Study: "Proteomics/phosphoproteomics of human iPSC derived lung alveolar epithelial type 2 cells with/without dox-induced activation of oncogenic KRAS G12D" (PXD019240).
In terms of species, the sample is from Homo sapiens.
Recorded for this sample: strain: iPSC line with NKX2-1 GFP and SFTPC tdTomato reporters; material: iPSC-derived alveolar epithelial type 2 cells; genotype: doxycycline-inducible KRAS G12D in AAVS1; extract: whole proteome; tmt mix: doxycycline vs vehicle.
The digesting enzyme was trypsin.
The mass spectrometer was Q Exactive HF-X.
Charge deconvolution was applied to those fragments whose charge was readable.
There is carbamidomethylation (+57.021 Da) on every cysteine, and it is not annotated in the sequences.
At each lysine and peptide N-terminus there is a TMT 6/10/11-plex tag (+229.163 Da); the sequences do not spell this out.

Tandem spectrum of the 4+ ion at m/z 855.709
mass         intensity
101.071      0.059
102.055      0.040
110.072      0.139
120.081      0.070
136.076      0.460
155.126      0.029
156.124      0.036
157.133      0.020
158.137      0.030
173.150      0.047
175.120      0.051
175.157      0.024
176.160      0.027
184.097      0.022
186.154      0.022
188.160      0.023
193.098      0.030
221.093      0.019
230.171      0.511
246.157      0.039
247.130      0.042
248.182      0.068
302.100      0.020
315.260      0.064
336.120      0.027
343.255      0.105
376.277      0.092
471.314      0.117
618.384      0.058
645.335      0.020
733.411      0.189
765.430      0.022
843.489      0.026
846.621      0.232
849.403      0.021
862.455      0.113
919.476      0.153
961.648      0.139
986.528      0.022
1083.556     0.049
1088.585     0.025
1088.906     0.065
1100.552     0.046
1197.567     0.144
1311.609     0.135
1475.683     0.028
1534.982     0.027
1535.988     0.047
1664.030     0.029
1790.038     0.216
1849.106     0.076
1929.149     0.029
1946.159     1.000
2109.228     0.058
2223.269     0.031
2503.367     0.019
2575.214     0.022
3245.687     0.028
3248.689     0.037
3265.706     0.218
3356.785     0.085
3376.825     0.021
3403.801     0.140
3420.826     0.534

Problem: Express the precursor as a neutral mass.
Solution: In daltons, 3418.807, from (m/z − 1.00728) × 4.

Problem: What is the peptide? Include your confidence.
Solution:
1) IQFDEGYDNYPGQEKTDDLKK (firm)

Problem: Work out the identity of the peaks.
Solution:
* 101.071 = Imm-Q
* 102.055 = Imm-E
* 120.081 = Imm-F
* 136.076 = Imm-Y
* 193.098 = int GY-28
* 221.093 = int GY
* 230.171 = intact tag
* 302.100 = int DEG
* 315.260 = a1
* 336.120 = int GYD
* 343.255 = b1
* 376.277 = y1
* 471.314 = b2
* 618.384 = b3
* 733.411 = b4
* 846.621 = y3
* 862.455 = b5
* 919.476 = b6
* 961.648 = y4
* 1197.567 = b8
* 1311.609 = b9
* 1534.982 = y7
* 1535.988 = y7 isotope
* 1664.030 = y8
* 1849.106 = y10
* 1929.149 = y11-17
* 1946.159 = y11
* 2109.228 = y12
* 2223.269 = y13

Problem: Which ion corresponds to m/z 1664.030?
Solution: The identity of the m/z 1664.030 peak is y8: the last 8 residues (EKTDDLKK), charge 1+.

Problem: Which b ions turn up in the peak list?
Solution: b1, b2, b3, b4, b5, b6, b8 and b9.